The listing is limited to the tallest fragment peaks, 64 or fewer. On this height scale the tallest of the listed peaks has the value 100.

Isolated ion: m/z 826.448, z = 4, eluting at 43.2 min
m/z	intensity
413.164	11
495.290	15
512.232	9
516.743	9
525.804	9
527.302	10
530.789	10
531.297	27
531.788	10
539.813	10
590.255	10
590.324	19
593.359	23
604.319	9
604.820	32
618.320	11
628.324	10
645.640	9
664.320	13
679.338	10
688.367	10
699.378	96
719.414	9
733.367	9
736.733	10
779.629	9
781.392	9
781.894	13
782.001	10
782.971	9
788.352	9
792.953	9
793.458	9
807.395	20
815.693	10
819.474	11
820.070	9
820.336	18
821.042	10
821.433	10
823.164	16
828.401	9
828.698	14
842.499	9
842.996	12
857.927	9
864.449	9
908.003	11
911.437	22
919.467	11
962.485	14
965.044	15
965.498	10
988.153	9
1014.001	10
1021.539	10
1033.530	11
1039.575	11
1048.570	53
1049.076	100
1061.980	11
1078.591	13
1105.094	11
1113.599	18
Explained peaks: 413.164 -> internal EPAD, 495.290 -> y9++, 512.232 -> internal PADEV, 530.789 -> b10-H2O++, 531.297 -> b10-NH3++, 590.324 -> a6, 593.359 -> y11++, 604.319 -> b11++, 618.320 -> b6, 688.367 -> b13++, 699.378 -> y20+++, 792.953 -> y15++, 793.458 -> y15++ isotope, 819.474 -> y7, 842.499 -> y16++, 842.996 -> y16++ isotope, 864.449 -> b8, 965.498 -> b9, 1039.575 -> y20-H2O++, 1048.570 -> y20++, 1049.076 -> y20++ isotope, 1078.591 -> b10
Top hit: GKFGDIVFTIEPADEVDGKVPVGLQFINAVK
Confidence in the match: very likely, 90%
Modified residues: none | Molecular formula: C153H240N36O45 | Monoisotopic mass: 3301.7598 Da | Intensity explained: 50% | Bond coverage: 11 of 30 | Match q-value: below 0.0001 | Neutral mass: 3301.763 Da | Stretches of unproven order: G1-I6, V7-F8, P12-A13, D14-E15, D17-V20, P21-V22, G23-L24, Q25-K31

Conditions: This one is from Flavobacterium sp. F52. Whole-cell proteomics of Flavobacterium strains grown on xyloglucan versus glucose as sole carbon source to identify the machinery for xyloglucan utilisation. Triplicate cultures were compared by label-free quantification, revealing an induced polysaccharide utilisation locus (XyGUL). Sample details: material: whole cells; medium: minimal A medium with glucose. Cleavage enzyme: trypsin. Acquisition was done on Orbitrap Fusion.